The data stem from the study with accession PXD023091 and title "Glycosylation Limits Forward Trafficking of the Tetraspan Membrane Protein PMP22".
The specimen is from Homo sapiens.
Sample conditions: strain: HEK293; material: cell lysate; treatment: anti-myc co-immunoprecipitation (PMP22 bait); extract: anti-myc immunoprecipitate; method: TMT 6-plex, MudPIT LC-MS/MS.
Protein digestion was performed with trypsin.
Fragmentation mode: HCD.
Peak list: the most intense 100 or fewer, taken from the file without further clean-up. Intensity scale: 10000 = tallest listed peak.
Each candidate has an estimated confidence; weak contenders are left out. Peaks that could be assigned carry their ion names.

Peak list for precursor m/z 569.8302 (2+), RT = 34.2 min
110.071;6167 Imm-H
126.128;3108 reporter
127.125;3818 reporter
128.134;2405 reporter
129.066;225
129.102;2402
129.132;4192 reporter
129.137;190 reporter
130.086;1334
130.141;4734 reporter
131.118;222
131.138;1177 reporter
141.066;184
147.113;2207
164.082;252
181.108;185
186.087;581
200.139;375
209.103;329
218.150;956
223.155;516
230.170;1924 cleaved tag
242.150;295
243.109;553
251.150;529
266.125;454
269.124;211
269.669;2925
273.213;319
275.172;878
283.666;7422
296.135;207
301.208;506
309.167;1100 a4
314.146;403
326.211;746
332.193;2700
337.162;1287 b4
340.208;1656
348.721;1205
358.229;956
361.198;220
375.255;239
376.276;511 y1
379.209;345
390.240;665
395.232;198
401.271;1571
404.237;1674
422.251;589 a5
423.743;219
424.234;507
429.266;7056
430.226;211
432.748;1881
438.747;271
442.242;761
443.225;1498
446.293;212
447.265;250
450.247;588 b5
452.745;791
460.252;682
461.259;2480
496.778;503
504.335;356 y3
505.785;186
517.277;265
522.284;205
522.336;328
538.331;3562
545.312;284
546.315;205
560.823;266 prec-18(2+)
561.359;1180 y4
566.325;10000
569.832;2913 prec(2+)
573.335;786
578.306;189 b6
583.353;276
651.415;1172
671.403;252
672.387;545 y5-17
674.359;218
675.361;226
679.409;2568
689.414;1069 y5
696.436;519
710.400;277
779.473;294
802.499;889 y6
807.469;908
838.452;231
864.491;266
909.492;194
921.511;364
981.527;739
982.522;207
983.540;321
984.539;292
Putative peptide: AGAHLQGGAK[+229.1629]
Chance of being right: 85%
Runners-up: none
PTMs: a TMT 6/10/11-plex tag on K10; Theoretical neutral mass: 1137.6457 Da; Intensity explained: 33%; Bond coverage: 5 of 9; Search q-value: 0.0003; Protein: Glyceraldehyde-3-phosphate dehydrogenase (GAPDH, P04406); Organism: Homo sapiens; Measured neutral mass: 1137.646 Da